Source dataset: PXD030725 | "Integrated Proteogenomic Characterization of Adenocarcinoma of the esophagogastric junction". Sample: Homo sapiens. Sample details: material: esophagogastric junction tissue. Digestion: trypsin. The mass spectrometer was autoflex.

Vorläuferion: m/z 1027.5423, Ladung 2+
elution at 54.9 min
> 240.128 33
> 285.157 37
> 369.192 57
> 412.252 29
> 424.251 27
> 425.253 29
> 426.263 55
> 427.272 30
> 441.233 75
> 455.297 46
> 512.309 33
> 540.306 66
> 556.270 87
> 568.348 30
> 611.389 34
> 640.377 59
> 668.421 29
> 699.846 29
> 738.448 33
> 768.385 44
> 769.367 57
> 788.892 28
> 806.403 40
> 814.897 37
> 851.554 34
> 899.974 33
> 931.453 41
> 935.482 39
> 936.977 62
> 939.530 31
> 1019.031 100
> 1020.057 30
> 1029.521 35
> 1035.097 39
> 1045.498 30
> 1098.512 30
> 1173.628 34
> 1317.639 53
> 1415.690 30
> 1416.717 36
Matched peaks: y3+ = 369.192 | y7+ = 768.385 | y8+ = 931.453 | y13+ = 1415.690 | y16++ = 814.897 | y18++ = 899.974 | y19++ = 935.482 | b5+ = 426.263 | b7+ = 540.306 | b9+ = 738.448 | b11+ = 939.530 | y10-NH3+ = 1098.512 | y13-NH3++ = 699.846 | y16-NH3++ = 806.403 | precursor-NH3++ = 1019.031 | int(VAGG) = 285.157
Interpretation: ALAVAGGVVNSALYNVDAGHR (confidence 0.98)
Chemical formula: C89H144N28O28
Theoretical neutral mass: 2053.0705 Da
Error: -0.2 ppm
Explained intensity: 42%
Bonds covered: 10 of 20
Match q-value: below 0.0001
Organism: Homo sapiens
Peptide ends: one end was not made by the enzyme
Order not shown by the fragments: A1-L2, V4-A5, N10-S11, A12-L13, N15-A18, G19-R21